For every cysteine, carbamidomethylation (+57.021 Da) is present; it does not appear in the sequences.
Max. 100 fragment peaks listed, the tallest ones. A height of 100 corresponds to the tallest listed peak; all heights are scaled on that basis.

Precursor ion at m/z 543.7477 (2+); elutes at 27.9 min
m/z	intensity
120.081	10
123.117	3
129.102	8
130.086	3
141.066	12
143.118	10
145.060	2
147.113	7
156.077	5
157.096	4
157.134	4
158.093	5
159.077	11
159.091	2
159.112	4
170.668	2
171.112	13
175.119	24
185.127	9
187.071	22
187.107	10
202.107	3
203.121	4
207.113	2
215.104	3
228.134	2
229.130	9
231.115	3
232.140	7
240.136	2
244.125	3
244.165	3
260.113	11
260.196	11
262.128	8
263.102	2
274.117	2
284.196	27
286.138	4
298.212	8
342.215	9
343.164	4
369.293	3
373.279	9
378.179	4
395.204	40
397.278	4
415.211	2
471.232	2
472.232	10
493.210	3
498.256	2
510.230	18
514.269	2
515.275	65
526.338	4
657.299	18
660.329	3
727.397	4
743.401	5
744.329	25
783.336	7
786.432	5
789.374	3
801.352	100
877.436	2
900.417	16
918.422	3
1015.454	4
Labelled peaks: {"175.119": "y1 +R", "232.140": "y2 +G", "395.204": "y3 +Y", "510.230": "y4 +D", "657.299": "y5 +F", "744.329": "y6 +S", "801.352": "y7 +G", "900.417": "y8 +V", "1015.454": "y9 +D", "187.071": "b2 +AD", "286.138": "b3 +V", "343.164": "b4 +G", "158.093": "y1-17", "378.179": "y3-17", "783.336": "y7-18", "159.077": "a2", "129.102": "int VG-28", "145.060": "int GS", "157.096": "int VG", "187.107": "int DV-28", "215.104": "int DV", "263.102": "int FD", "120.081": "immonium F"}
Assignment: ADVGSFDYGR [0.99]
PTMs: none; Molecular formula: C47H67N13O17; Backbone bonds with an ion: 9 of 9; Protein match: Outer membrane porin F (ompF, P02931); Species: Escherichia coli; Peptide ends: one end was not made by the enzyme; Residues the ladder does not order: none

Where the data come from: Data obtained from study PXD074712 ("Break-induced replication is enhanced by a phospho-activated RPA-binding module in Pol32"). The study covers Escherichia coli and Saccharomyces cerevisiae. Experimental condition: material: recombinant Trx-Pol32 RBM (aa 248-264) fusion protein expressed in E. coli; treatment: in vitro kinase reaction with TAP-tagged Rim11. Enzyme: trypsin. Tandem mass spectra were obtained on Orbitrap Exploris 480 by means of HCD fragmentation.